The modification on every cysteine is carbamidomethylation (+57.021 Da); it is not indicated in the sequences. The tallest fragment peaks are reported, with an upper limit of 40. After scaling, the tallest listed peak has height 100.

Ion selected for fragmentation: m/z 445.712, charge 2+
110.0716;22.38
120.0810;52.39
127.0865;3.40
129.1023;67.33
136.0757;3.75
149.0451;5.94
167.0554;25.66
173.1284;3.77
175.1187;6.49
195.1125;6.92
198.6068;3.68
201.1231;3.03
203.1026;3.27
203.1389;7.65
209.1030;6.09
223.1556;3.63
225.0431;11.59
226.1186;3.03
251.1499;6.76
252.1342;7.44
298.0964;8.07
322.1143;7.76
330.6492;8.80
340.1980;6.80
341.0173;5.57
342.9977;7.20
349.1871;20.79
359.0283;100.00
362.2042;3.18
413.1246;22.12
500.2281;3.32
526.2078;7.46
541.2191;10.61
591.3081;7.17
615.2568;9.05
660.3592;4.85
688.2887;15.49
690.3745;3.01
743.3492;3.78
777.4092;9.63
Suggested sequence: FKDCHLA (90%)
PTMs: only the fixed ones | Backbone bonds with an ion: 5 of 6 | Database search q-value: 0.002 | Termini: one end was not made by the enzyme | Order not shown by the fragments: L6-A7
Annotated peaks:
  203.1389 y2 +LA
  340.1980 y3 +H
  500.2281 y4 +C
  615.2568 y5 +D
  743.3492 y6 +K
  688.2887 b5
  413.1246 DCH internal
  526.2078 DCHL internal
  541.2191 KDCH internal
  110.0716 H immonium
  120.0810 F immonium

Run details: Organism of origin: Homo sapiens. The protease here was trypsin. Which instrument? Q Exactive HF.